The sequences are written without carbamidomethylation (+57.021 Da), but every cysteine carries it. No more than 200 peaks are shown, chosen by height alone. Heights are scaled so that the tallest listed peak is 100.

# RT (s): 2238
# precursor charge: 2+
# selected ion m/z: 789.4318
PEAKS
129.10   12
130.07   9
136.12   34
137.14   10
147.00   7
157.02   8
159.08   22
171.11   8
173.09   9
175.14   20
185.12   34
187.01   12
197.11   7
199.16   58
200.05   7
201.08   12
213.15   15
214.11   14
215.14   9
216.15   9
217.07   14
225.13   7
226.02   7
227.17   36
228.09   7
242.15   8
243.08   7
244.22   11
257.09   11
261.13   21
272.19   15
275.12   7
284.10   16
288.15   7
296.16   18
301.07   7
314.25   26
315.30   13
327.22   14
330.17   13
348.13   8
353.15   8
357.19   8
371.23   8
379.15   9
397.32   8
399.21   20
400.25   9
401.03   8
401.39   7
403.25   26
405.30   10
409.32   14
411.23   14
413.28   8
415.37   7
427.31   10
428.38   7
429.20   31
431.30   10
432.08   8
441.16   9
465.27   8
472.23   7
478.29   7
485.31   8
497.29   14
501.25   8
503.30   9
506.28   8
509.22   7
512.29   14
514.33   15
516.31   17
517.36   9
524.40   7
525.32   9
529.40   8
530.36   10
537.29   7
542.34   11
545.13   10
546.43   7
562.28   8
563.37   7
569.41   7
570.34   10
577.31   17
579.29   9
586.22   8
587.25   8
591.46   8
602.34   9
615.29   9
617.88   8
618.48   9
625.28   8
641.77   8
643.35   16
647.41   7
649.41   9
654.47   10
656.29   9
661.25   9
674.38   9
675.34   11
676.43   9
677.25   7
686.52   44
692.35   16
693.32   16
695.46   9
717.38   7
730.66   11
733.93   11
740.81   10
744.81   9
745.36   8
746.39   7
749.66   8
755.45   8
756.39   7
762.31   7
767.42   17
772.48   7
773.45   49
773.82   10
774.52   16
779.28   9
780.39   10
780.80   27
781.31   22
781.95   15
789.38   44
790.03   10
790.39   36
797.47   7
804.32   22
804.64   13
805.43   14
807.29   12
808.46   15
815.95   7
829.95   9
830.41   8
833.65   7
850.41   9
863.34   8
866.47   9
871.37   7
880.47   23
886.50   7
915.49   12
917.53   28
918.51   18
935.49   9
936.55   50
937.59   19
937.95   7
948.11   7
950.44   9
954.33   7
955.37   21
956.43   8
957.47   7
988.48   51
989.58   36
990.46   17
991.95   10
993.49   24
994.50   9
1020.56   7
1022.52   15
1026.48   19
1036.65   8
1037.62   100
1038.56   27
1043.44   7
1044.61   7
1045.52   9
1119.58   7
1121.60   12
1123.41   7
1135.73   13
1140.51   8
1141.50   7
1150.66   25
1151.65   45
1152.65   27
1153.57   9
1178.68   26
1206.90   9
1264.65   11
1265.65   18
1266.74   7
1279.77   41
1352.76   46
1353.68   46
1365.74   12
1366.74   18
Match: IVTLYALSAENLDR (very high, 99%)
Share of listed intensity explained: 17%
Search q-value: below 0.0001
Species: Nitrosopumilus maritimus
Measured neutral mass: 1576.849 Da
Labelled peaks: 136.12 [imm. Y]; 175.14 [y1]; 185.12 [a2]; 213.15 [b2]; 272.19 [y2-H2O]; 296.16 [b3-H2O]; 314.25 [b3]; 403.25 [y3]; 409.32 [b4-H2O]; 427.31 [b4]; 517.36 [y4]; 643.35 [b6-H2O]; 717.38 [y6]; 780.39 [p-H2O++]; 917.53 [y8]; 918.51 [y8 M+1]; 988.48 [y9]; 989.58 [y9 M+1]; 1151.65 [y10]; 1152.65 [y10 M+1]; 1264.65 [y11]; 1365.74 [y12]

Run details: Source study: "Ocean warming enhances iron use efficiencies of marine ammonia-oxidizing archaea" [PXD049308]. Species of origin: Nitrosopumilus maritimus SCM1. Sample conditions: strain: SCM1; material: whole cells; medium: trace metal clean medium with 1 mM ammonia. Protease: trypsin. For these measurements the instrument was Orbitrap Fusion. Fragment masses are of low resolution, good to about 0.5 m/z.